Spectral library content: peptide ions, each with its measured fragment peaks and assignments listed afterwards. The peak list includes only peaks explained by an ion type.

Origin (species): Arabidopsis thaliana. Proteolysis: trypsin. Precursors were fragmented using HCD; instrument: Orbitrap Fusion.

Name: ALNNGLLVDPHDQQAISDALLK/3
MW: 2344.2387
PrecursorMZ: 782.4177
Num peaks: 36
110.0706 4 immonium H
129.1016 5 y1-18
147.1124 10 y1
157.1328 31 a2
185.1277 15 b2
228.1345 4 internal LN
229.0922 14 internal NN
235.1179 9 internal PH
260.1961 13 y2
285.1556 7 internal NGL
286.1146 10 internal NNG
396.1902 5 b4-17
399.1963 7 internal LNNG
444.3185 13 y4
453.2112 11 b5-17
470.2344 5 b5
566.2891 9 b6-17
646.3774 9 y6
669.8547 15 y12(2+)
670.3555 15 y12(2+) isotope
709.3682 7 y13-18(2+)
709.8688 7 y13-17(2+)
718.3798 100 y13(2+)
759.4598 8 y7
825.4196 7 y15(2+)
830.4962 5 y8
881.9705 20 y16(2+)
882.4719 28 y16(2+) isotope
938.5126 6 y17(2+)
967.0184 8 y18(2+)
967.5175 13 y18(2+) isotope
1072.5647 5 y20-17(2+)
1086.6099 5 y10
1201.6427 17 y11
1435.7554 14 y13
1550.7778 5 y14
Confidence: 99%

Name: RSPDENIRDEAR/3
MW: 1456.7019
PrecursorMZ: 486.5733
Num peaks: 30
102.0546 8 immonium E
112.0862 14 immonium R-17
157.1077 7 y1-18
158.0919 13 y1-17
175.1182 35 y1
227.1124 6 b2-17
244.1401 9 b2
246.1550 75 y2
375.1969 36 y3
384.2330 9 internal NIR
405.5287 7 y10(3+)
428.7167 7 y7-17(2+)
437.2289 26 y7(2+)
439.1882 9 b4-17
456.2184 87 b4
472.2141 8 y4-18
480.5706 16 prec-18(3+)
480.8980 91 prec-17(3+)
484.7485 10 b8(2+)
490.2249 41 y4
492.7499 7 y8-18(2+)
501.7505 100 y8(2+)
542.2620 40 b9(2+)
585.2637 31 b5
598.2704 11 b10-17(2+)
606.7820 68 b10(2+)
629.2994 21 y5-17
642.3011 19 b11(2+)
651.3054 71 y11(2+)
699.3028 32 b6
Confidence: 99%

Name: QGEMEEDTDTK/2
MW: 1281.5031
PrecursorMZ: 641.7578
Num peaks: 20
101.0711 11 a1
102.0546 10 immonium E
104.0530 9 immonium M
129.1019 22 y1-18
169.0609 16 b2-17
248.1602 74 y2
261.0917 15 internal EM
297.1207 17 b3-18
298.1041 54 b3-17
315.1293 19 b3
464.2375 30 y4
579.2642 33 y5
632.7563 100 prec-18(2+)
708.3051 63 y6
801.2801 23 b7-18
819.3367 25 y7-18
837.3466 60 y7
968.3959 23 y8
1017.3414 32 b9-18
1097.4252 19 y9
Confidence: 99%